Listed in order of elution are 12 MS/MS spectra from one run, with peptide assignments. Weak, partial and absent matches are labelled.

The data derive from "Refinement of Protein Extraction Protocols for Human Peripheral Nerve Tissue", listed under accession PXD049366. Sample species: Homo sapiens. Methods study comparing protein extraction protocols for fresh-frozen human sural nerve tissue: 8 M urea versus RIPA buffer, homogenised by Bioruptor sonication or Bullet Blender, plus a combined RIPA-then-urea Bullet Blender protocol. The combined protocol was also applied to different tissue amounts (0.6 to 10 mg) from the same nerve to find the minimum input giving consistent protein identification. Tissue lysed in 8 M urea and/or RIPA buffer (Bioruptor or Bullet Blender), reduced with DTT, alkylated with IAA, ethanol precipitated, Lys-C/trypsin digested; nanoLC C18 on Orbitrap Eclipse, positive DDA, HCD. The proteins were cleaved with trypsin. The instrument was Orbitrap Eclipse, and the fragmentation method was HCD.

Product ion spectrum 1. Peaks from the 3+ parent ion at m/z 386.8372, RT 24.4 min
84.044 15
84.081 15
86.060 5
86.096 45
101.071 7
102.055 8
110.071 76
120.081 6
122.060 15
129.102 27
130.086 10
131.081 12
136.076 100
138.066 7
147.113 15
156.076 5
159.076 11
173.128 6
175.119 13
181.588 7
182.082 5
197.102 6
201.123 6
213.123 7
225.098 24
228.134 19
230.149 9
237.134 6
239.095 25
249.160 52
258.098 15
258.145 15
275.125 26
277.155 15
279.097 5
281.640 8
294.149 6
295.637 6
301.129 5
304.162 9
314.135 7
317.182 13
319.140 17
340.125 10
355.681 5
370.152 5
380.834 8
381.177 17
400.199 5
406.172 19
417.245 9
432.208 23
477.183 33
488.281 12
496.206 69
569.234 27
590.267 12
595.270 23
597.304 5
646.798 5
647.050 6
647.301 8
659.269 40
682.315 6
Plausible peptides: {"HHSDLYSHY": 0.99}
Mods: none
Theoretical neutral mass: 1157.4890 Da
From protein: Amine oxidase [copper-containing] 3 (AOC3, Q16853)
Observed mass: 1157.490 Da
Residues the ladder does not order: S3-D4
Annotated peaks: 86.096 (Imm-L/I) | 110.071 (Imm-H) | 136.076 (Imm-Y) | 138.066 (b(2)²⁺) | 182.082 (y(1)) | 239.095 (b(4)²⁺) | 275.125 (b(2)) | 295.637 (b(5)²⁺) | 301.129 (y(2)-H2O) | 319.140 (y(2)) | 340.125 (internal HSD) | 380.834 (prec-H2O³⁺) | 406.172 (y(3)) | 477.183 (b(4)) | 569.234 (y(4)) | 590.267 (b(5)) | 682.315 (y(5))

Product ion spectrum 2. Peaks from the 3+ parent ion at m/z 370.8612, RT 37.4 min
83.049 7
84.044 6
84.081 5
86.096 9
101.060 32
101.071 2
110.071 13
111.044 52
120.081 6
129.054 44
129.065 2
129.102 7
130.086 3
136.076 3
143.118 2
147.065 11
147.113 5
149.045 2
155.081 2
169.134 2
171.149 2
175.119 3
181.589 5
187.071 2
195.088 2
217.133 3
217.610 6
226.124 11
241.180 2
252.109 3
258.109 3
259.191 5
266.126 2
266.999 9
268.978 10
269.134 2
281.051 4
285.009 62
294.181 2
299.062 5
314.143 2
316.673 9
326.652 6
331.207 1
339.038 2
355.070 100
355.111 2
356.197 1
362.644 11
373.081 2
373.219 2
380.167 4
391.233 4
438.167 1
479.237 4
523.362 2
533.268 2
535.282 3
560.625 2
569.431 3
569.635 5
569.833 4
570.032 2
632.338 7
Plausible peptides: {"GGHQVPGSPFK": 0.90}
Mods: none
Theoretical neutral mass: 1109.5618 Da
From protein: Filamin-A (FLNA, P21333)
Observed mass: 1109.562 Da
Residues the ladder does not order: G1-H3, G7-S8
Annotated peaks: 84.044 (Imm-Q-NH3) | 84.081 (Imm-K-NH3) | 101.071 (Imm-Q) | 110.071 (Imm-H) | 120.081 (Imm-F) | 129.102 (y(1)-H2O) | 130.086 (y(1)-NH3) | 147.113 (y(1)) | 252.109 (b(3)) | 294.181 (y(2)) | 316.673 (y(6)²⁺) | 380.167 (b(4)) | 391.233 (y(3)) | 479.237 (b(5)) | 535.282 (y(5)) | 632.338 (y(6))

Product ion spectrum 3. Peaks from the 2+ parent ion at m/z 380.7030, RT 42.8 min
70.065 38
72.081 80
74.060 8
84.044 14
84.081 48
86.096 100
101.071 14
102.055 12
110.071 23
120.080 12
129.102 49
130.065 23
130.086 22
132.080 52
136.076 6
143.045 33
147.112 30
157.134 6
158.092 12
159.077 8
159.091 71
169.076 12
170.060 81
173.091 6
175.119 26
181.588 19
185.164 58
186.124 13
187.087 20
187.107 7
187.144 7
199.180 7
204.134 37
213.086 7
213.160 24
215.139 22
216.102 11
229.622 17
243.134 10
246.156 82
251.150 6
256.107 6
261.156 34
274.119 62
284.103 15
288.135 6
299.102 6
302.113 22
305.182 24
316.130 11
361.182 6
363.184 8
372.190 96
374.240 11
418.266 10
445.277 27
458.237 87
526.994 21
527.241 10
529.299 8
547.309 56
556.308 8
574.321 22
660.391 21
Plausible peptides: {"WEALGGK": 0.99}
Mods: none
Theoretical neutral mass: 759.3915 Da
Observed mass: 759.391 Da
Residues the ladder does not order: none
Annotated peaks: 84.044 (Imm-E-H2O) | 84.081 (Imm-K-NH3) | 86.096 (Imm-L/I) | 102.055 (Imm-E) | 129.102 (y(1)-H2O) | 130.086 (y(1)-NH3) | 147.112 (y(1)) | 159.091 (Imm-W) | 186.124 (y(2)-H2O) | 187.107 (y(2)-NH3) | 204.134 (y(2)) | 261.156 (y(3)) | 288.135 (a(2)) | 316.130 (b(2)) | 372.190 (prec-NH3²⁺) | 374.240 (y(4)) | 445.277 (y(5)) | 556.308 (y(6)-H2O) | 574.321 (y(6))

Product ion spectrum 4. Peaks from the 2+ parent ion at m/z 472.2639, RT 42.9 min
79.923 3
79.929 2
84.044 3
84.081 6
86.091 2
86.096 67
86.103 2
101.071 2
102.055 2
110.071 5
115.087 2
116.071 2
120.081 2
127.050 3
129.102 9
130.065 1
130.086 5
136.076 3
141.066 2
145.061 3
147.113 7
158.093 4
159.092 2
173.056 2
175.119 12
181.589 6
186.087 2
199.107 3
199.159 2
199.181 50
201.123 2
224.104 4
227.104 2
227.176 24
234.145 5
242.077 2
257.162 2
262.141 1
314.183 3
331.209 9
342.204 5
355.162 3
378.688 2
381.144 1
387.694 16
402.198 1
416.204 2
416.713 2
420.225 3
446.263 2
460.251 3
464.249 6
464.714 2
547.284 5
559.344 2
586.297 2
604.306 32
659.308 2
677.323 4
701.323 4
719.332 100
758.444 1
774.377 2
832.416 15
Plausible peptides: {"GGAAQLALDK": 0.65}
Observed mass: 942.513 Da
Annotated peaks: 84.044 (Imm-Q-NH3) | 84.081 (Imm-K-NH3) | 86.096 (Imm-L/I) | 101.071 (Imm-Q) | 129.102 (y(1)-H2O) | 130.086 (y(1)-NH3) | 147.113 (y(1)) | 158.093 (a(3)) | 186.087 (b(3)) | 262.141 (y(2)) | 446.263 (y(4)) | 559.344 (y(5)) | 758.444 (y(7))

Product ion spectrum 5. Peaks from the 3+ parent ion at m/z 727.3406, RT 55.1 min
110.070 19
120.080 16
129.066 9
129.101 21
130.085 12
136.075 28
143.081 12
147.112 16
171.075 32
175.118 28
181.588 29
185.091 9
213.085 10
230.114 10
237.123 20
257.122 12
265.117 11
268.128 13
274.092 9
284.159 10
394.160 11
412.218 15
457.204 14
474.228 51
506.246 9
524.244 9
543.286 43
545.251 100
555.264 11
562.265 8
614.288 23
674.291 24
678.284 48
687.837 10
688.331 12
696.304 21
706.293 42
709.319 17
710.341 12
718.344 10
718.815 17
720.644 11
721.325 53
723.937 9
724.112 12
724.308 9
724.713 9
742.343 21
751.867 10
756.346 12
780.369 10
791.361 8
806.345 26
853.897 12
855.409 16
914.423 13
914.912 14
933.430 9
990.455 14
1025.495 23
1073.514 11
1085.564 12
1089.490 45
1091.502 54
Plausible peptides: {"GAAGPP[Oxidation]GPP[Oxidation]GAAGTP[Oxidation]GLQGM[Oxidation]P[Oxidation]GER": 0.65}
Observed mass: 2179.000 Da
Annotated peaks: 129.066 (b(2)) | 143.081 (internal AA) | 171.075 (internal P[Oxidation]G) | 175.118 (y(1)) | 230.114 (internal AGT) | 257.122 (b(4)) | 268.128 (internal GPP[Oxidation]) | 284.159 (internal P[Oxidation]GL) | 412.218 (internal P[Oxidation]GLQ) | 457.204 (y(4)-NH3) | 474.228 (y(4)) | 524.244 (b(7)) | 545.251 (y(10)²⁺) | 614.288 (y(6)-CH4SO) | 678.284 (y(6)) | 721.325 (prec-H2O³⁺) | 742.343 (y(7)-CH4SO) | 780.369 (y(16)²⁺) | 791.361 (b(10)) | 806.345 (y(7)) | 933.430 (b(12)) | 990.455 (b(13)) | 1025.495 (y(10)-CH4SO) | 1073.514 (b(14)-H2O) | 1089.490 (y(10)) | 1091.502 (b(14))

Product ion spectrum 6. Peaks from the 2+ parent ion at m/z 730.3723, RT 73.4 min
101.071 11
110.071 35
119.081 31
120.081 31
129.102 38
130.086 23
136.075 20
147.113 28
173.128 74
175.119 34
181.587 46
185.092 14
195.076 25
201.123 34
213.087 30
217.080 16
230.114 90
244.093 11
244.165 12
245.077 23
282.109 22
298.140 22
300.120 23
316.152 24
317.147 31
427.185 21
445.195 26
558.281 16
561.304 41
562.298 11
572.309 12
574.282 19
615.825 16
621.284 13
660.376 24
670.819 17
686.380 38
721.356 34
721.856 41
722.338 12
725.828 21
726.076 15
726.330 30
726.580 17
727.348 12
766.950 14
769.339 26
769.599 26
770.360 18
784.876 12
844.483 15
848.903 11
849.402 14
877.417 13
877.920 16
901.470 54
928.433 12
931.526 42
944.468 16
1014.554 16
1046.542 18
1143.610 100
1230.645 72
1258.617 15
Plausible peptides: {"TQSPDSLAVSLGER": 0.99}
Mods: none
Theoretical neutral mass: 1458.7314 Da
From protein: Immunoglobulin kappa variable 4-1 (IGKV4-1, P06312)
Observed mass: 1458.730 Da
Residues the ladder does not order: T1-Q2, L7-A8, S10-E13
Annotated peaks: 101.071 (Imm-Q) | 175.119 (y(1)) | 213.087 (b(2)-NH3) | 230.114 (b(2)) | 298.140 (internal DSL-H2O) | 300.120 (b(3)-NH3) | 316.152 (internal DSL) | 317.147 (b(3)) | 561.304 (y(5)) | 572.309 (y(11)²⁺) | 615.825 (y(12)²⁺) | 660.376 (y(6)) | 721.856 (prec-NH3²⁺) | 844.483 (y(8)) | 931.526 (y(9)) | 1046.542 (y(10)) | 1143.610 (y(11)) | 1230.645 (y(12))

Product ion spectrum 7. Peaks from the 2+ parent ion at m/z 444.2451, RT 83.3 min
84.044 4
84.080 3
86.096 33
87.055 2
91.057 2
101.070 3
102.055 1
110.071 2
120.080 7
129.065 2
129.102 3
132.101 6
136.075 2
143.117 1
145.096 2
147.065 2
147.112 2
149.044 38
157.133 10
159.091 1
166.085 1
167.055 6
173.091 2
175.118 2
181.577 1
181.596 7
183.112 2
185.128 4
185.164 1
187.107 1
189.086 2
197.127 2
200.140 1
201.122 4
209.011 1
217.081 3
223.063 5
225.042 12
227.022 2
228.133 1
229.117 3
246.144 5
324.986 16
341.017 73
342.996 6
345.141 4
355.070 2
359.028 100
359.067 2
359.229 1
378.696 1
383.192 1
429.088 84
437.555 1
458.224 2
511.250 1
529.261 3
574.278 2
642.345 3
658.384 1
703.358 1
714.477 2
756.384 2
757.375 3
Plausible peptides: {"ALSEQINI": 0.40}
Observed mass: 886.476 Da
Annotated peaks: 84.044 (Imm-E-H2O) | 86.096 (Imm-L/I) | 87.055 (Imm-N) | 101.070 (Imm-Q) | 102.055 (Imm-E) | 132.101 (y(1)) | 157.133 (a(2)) | 185.128 (b(2)) | 228.133 (y(2)-H2O) | 229.117 (y(2)-NH3) | 246.144 (y(2)) | 359.229 (y(3)) | 383.192 (b(4)-H2O) | 511.250 (b(5)-H2O) | 529.261 (b(5)) | 642.345 (b(6)) | 703.358 (y(6)) | 756.384 (b(7))

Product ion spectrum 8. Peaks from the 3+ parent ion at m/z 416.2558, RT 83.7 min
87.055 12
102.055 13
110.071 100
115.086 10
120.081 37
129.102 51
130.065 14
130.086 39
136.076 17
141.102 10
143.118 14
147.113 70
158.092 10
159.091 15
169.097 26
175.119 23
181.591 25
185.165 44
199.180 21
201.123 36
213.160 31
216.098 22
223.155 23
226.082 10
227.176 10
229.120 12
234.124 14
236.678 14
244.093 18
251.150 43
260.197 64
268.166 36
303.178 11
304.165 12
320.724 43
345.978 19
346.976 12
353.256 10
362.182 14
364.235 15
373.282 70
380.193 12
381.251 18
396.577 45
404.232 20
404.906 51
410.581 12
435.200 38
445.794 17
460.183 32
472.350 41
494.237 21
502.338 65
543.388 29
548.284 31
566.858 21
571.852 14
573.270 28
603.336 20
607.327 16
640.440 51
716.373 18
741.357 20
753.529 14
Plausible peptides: {"NELHLPAVILK": 0.99}
Mods: none
Theoretical neutral mass: 1245.7445 Da
From protein: Rho GTPase-activating protein 1 (ARHGAP1, Q07960)
Observed mass: 1245.746 Da
Residues the ladder does not order: none
Annotated peaks: 87.055 (a(1)) | 102.055 (Imm-E) | 110.071 (Imm-H) | 129.102 (y(1)-H2O) | 130.086 (y(1)-NH3) | 141.102 (internal PA-CO) | 147.113 (y(1)) | 169.097 (internal PA) | 185.165 (internal VI-CO) | 199.180 (internal IL-CO) | 213.160 (internal VI) | 216.098 (a(2)) | 223.155 (internal LH-CO) | 226.082 (b(2)-H2O) | 227.176 (internal IL) | 236.678 (y(4)²⁺) | 244.093 (b(2)) | 251.150 (internal LH) | 260.197 (y(2)) | 268.166 (internal PAV) | 304.165 (b(5)²⁺) | 320.724 (y(6)²⁺) | 362.182 (internal ELH-H2O) | 364.235 (internal LHL) | 373.282 (y(3)) | 380.193 (internal ELH) | 381.251 (internal LPAV) | 410.581 (prec-NH3³⁺) | 445.794 (y(8)²⁺) | 472.350 (y(4)) | 494.237 (b(4)) | 502.338 (y(9)²⁺) | 543.388 (y(5)) | 566.858 (y(10)²⁺) | 607.327 (b(5)) | 640.440 (y(6)) | 753.529 (y(7))

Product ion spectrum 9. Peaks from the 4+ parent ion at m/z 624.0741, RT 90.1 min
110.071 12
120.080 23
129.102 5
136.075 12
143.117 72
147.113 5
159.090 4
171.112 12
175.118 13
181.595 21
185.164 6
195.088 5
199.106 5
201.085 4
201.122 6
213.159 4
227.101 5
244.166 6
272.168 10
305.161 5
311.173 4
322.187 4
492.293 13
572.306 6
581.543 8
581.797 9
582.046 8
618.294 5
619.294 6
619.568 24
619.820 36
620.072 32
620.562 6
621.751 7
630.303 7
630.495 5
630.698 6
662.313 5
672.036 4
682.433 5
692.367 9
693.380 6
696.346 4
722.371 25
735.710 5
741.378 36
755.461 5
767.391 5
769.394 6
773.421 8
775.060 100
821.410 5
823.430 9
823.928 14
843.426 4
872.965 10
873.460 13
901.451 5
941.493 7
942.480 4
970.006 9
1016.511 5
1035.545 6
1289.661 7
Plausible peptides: {"GITGPEGHVLSRPEELEAEAVFR": 0.99}
Mods: none
Theoretical neutral mass: 2492.2660 Da
From protein: Dihydropyrimidinase-related protein 3 (DPYSL3, Q14195)
Observed mass: 2492.267 Da
Residues the ladder does not order: G1-I2, P5-E6, L10-L16, A20-V21
Annotated peaks: 110.071 (Imm-H) | 120.080 (Imm-F) | 143.117 (a(2)) | 171.112 (b(2)) | 175.118 (y(1)) | 185.164 (internal VL-CO) | 195.088 (internal GH) | 199.106 (internal PE-CO) | 201.085 (internal EA) | 201.122 (internal LS) | 213.159 (internal VL) | 227.101 (internal PE) | 244.166 (a(3)) | 305.161 (y(2)-NH3) | 311.173 (y(5)²⁺) | 322.187 (y(2)) | 492.293 (y(4)) | 581.543 (y(21)⁴⁺) | 581.797 (y(21)⁴⁺ M+1) | 582.046 (y(21)⁴⁺ M+2) | 619.568 (prec-H2O⁴⁺) | 619.820 (prec-NH3⁴⁺) | 620.072 (prec-NH3⁴⁺ M+1) | 692.367 (y(6)) | 722.371 (y(19)³⁺) | 741.378 (y(20)³⁺) | 775.060 (y(21)³⁺) | 821.410 (y(7)) | 823.430 (y(14)²⁺) | 823.928 (y(14)²⁺ M+1) | 872.965 (y(15)²⁺) | 873.460 (y(15)²⁺ M+1) | 901.451 (b(17)²⁺) | 941.493 (y(16)²⁺) | 970.006 (y(17)²⁺)

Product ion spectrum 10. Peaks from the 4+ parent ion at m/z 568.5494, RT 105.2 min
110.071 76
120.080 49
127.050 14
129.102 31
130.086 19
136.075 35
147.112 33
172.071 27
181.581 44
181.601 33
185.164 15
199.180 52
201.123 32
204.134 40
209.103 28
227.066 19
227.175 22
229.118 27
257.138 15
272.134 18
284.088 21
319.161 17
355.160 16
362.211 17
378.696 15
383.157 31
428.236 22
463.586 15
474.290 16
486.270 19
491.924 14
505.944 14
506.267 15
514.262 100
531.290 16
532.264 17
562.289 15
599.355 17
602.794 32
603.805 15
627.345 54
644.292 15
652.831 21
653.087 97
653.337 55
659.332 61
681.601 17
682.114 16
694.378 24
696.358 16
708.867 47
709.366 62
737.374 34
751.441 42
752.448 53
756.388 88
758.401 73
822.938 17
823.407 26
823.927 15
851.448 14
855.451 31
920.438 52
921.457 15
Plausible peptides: {"RDLEIEVVLFHPNYNIN[Deamidated]GK": 0.95}
Mods: deamidation on N17
Theoretical neutral mass: 2270.1695 Da
From protein: Complement factor B (CFB, P00751)
Observed mass: 2270.168 Da
Residues the ladder does not order: R1-D2, L3-E4, F10-H11, N13-I16
Annotated peaks: 110.071 (Imm-H) | 120.080 (Imm-F) | 129.102 (y(1)-H2O) | 130.086 (y(1)-NH3) | 136.075 (Imm-Y) | 147.112 (y(1)) | 201.123 (internal DL-CO) | 204.134 (y(2)) | 229.118 (internal DL) | 272.134 (b(2)) | 319.161 (y(3)) | 378.696 (b(6)²⁺) | 428.236 (b(7)²⁺) | 486.270 (a(4)) | 505.944 (y(13)³⁺) | 514.262 (b(4)) | 602.794 (y(10)²⁺) | 627.345 (b(5)) | 659.332 (y(11)²⁺) | 708.867 (y(12)²⁺) | 709.366 (y(12)²⁺ M+1) | 756.388 (b(6)) | 758.401 (y(13)²⁺) | 822.938 (y(14)²⁺) | 823.407 (y(7)) | 855.451 (b(7)) | 920.438 (y(8))

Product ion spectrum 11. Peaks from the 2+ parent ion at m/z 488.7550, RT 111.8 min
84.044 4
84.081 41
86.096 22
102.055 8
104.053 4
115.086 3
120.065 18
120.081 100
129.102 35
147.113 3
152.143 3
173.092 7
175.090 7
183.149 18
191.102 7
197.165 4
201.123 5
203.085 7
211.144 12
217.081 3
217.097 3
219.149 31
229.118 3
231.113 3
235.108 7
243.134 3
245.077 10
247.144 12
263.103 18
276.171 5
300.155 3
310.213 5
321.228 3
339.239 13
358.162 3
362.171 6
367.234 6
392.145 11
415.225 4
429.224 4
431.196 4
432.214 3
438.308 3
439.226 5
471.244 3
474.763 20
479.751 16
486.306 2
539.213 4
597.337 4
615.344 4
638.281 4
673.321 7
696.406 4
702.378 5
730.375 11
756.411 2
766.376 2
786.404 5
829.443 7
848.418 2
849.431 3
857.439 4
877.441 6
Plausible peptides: {"MALDIEIAT": 0.80}
Observed mass: 975.495 Da
Annotated peaks: 84.044 (Imm-E-H2O) | 86.096 (Imm-L/I) | 102.055 (y(1)-H2O) | 104.053 (Imm-M) | 120.065 (y(1)) | 173.092 (y(2)-H2O) | 175.090 (a(2)) | 191.102 (y(2)) | 203.085 (b(2)) | 300.155 (internal ALD) | 358.162 (internal DIE) | 431.196 (b(4)) | 471.244 (internal LDIE) | 479.751 (prec-H2O²⁺) | 673.321 (b(6)) | 756.411 (y(7)-H2O) | 786.404 (b(7)) | 829.443 (a(8)) | 857.439 (b(8))

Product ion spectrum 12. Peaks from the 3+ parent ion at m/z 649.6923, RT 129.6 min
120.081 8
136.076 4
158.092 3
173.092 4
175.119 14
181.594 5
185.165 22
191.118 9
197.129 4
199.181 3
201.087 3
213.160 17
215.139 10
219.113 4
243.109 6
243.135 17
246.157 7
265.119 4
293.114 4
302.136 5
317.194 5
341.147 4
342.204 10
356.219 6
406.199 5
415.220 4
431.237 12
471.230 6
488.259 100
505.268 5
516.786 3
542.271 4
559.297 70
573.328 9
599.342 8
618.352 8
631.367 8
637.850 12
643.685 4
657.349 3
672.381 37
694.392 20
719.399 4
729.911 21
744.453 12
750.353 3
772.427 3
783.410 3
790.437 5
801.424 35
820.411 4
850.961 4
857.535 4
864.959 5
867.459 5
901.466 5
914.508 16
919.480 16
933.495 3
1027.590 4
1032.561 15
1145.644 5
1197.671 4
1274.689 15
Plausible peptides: no confident match
Observed mass: 1946.055 Da